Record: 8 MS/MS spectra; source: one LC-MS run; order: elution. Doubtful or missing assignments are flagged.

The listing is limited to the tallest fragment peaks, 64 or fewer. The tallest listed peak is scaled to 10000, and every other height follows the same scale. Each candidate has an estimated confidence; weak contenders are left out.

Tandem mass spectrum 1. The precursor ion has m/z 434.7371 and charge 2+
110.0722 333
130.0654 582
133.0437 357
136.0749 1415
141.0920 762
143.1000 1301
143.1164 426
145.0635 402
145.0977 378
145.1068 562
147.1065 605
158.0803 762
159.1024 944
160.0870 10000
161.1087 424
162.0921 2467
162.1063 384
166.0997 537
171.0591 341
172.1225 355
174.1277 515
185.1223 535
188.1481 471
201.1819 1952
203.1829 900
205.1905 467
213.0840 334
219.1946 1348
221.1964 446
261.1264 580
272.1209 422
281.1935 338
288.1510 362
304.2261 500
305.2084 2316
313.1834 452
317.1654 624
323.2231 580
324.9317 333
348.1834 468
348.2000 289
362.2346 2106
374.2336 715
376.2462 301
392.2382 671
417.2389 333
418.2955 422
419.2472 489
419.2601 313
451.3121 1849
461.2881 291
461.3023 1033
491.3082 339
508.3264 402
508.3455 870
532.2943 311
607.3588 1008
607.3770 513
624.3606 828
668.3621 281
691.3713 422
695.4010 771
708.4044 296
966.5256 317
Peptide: no confident match

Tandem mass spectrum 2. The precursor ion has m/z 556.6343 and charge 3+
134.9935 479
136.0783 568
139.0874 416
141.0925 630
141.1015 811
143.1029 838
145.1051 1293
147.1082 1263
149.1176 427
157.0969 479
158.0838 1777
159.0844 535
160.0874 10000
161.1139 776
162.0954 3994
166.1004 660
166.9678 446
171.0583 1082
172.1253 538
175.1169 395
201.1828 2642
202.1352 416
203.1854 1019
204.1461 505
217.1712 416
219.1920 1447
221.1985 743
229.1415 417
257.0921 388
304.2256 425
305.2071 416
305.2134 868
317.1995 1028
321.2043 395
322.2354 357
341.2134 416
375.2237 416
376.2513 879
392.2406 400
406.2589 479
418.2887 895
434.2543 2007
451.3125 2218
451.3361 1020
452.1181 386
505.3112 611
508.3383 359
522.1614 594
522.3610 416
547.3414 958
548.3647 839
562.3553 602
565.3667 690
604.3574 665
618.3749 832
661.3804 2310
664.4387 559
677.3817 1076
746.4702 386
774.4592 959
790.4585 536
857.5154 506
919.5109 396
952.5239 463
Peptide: unassigned

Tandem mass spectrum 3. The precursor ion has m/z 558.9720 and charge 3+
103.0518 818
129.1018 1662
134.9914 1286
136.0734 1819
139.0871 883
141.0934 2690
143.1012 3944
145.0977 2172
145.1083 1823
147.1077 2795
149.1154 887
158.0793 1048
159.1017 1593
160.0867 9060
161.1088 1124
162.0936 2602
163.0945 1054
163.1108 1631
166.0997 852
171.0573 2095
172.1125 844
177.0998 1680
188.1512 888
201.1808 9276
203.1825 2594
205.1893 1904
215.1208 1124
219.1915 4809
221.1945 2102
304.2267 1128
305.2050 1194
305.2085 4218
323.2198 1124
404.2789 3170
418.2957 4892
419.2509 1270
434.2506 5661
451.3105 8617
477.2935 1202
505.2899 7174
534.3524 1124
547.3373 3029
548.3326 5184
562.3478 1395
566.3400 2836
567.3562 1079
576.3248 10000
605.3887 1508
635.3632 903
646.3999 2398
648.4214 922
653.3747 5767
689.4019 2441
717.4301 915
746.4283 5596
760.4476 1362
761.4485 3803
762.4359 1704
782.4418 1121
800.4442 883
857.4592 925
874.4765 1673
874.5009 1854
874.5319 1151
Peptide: no peptide assigned

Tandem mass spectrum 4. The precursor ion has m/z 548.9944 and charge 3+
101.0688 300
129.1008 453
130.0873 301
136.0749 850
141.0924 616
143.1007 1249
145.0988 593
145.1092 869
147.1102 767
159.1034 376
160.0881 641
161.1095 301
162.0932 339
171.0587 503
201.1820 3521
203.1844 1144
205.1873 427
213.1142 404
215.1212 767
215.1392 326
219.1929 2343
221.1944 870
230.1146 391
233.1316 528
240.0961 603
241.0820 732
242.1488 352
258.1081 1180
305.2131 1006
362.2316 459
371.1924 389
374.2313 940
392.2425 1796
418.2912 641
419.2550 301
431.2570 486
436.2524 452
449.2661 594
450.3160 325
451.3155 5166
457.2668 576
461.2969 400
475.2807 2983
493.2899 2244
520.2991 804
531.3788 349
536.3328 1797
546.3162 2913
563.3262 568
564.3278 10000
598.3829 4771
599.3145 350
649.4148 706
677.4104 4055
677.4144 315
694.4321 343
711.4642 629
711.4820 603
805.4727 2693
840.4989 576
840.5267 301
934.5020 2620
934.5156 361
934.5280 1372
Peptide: unassigned

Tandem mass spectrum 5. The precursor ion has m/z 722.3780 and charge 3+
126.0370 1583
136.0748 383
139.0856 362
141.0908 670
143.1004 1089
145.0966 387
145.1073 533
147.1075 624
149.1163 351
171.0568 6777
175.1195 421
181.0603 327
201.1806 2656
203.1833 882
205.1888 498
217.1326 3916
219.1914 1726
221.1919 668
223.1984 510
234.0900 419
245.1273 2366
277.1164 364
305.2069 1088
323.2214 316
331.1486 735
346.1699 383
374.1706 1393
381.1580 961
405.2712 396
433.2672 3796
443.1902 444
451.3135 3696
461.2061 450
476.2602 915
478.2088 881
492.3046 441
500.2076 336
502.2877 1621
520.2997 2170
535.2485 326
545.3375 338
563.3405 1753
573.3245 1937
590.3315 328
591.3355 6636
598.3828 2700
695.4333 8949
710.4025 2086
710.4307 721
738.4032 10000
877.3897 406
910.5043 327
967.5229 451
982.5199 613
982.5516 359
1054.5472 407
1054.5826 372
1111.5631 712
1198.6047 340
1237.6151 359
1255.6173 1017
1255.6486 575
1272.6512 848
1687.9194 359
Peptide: unknown

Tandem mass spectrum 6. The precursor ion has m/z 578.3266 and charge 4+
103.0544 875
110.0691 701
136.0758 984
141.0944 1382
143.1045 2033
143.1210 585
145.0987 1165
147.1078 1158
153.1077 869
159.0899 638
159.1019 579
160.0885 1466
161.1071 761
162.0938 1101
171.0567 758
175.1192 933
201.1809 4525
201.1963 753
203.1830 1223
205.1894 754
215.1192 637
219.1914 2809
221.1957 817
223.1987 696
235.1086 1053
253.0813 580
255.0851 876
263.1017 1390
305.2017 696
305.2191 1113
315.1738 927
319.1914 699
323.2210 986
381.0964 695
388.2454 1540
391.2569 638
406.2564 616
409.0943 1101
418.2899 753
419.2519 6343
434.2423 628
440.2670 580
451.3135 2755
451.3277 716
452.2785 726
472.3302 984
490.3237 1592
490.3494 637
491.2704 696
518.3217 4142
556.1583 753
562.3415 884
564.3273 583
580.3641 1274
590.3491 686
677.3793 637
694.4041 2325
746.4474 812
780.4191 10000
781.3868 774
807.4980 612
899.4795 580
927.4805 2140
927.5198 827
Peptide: unidentified

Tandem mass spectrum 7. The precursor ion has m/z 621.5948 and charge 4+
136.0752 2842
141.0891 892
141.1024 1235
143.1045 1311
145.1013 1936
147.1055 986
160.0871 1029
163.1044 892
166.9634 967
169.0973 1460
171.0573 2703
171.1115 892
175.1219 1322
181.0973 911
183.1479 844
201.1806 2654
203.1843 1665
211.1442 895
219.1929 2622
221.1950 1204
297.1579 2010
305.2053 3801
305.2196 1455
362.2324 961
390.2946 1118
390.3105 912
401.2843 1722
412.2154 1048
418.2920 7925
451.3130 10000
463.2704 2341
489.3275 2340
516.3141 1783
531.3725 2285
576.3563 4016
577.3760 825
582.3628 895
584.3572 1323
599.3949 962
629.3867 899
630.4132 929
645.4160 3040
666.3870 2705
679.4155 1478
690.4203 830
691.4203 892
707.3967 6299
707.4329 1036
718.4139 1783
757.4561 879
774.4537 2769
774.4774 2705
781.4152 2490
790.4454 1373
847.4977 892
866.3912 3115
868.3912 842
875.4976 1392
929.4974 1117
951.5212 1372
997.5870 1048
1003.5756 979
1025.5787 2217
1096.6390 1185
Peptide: unassigned

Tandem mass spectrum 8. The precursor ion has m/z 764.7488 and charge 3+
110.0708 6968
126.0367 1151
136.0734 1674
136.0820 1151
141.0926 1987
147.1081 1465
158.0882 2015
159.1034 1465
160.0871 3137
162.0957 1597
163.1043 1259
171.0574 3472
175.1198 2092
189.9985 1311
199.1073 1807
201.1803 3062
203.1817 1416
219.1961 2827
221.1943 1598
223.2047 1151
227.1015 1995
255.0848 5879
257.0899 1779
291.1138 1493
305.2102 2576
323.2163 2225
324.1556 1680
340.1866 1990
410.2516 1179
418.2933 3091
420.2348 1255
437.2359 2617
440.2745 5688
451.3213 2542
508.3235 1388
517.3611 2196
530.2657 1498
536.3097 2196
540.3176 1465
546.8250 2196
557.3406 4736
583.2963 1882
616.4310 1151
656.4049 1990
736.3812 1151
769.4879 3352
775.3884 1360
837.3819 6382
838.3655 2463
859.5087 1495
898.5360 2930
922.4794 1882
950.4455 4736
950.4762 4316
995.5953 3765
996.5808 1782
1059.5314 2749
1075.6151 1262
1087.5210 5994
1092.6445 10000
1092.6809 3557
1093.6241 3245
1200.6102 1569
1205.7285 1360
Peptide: no confident match

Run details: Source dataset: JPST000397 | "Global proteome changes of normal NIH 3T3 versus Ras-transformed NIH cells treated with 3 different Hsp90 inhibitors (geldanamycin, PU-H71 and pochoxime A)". organism=Mus musculus. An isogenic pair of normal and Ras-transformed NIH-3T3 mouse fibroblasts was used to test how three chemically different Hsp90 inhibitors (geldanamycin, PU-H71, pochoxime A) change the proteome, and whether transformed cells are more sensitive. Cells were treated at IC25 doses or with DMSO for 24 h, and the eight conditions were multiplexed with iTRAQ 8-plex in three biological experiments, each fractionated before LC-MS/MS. The digesting enzyme was trypsin. The instrument was TripleTOF 5600.